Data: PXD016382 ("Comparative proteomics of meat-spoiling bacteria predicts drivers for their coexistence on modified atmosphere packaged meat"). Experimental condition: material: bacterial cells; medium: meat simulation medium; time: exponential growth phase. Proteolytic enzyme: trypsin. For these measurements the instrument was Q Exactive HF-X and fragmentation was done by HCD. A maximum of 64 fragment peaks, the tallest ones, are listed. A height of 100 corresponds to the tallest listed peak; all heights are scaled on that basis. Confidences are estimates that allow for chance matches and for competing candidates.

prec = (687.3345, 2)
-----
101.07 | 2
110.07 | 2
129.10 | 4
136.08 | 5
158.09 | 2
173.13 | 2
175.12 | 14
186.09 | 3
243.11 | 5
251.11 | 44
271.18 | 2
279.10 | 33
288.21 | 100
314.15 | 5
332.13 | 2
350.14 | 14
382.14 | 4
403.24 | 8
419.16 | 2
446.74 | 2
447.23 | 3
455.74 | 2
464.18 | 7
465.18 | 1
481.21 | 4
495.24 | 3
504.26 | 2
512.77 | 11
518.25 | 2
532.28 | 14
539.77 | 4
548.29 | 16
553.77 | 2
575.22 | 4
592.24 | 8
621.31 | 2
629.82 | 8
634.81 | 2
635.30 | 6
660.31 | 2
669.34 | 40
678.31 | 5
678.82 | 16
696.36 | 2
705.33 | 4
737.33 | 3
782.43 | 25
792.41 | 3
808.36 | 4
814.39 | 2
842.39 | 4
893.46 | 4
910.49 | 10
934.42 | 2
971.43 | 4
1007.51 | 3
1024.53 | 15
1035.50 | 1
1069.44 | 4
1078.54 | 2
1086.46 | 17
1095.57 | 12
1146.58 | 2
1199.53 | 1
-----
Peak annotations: 288.21: y2 | 251.11: a2 | 669.34: y5 | 279.10: b2 | 782.43: y6 | 1086.46: b9 | 678.82: p-NH3(2+) | 548.29: y9(2+) | 1024.53: y8 | 175.12: y1 | 350.14: b3 | 532.28: y4 | 1095.57: y9 | 512.77: y8(2+) | 910.49: y7 | 592.24: b5 | 629.82: y10(2+) | 403.24: y3 | 464.18: b4 | 136.08: imm(Y) | 243.11: int. NQ | 314.15: int. ANQ | 971.43: b8 | 842.39: b7 | 1069.44: b9-NH3 | 575.22: b5-NH3 | 382.14: int. HED | 705.33: b6 | 539.77: y9-NH3(2+) | 893.46: y7-NH3 | 447.23: y7-NH3(2+) | 186.09: int. AN | 1007.51: y8-NH3 | 504.26: y8-NH3(2+) | 158.09: y1-NH3 | 101.07: imm(Q) | 110.07: imm(H) | 621.31: y10-NH3(2+) | 446.74: y7-H2O(2+) | 814.39: a7 | 271.18: y2-NH3 | 1078.54: y9-NH3 | 332.13: b3-H2O | 455.74: y7(2+)
Assignment: DYANQLHEDLR
Posterior probability: 99%
PTMs: none; Matched intensity: 90%; From protein: Small ribosomal subunit protein uS3 (rpsC, A0AB35G0I9); Species: Leuconostoc gelidum; Measured neutral mass: 1372.654 Da; Specificity: one end was not made by the enzyme; Order taken from the database: none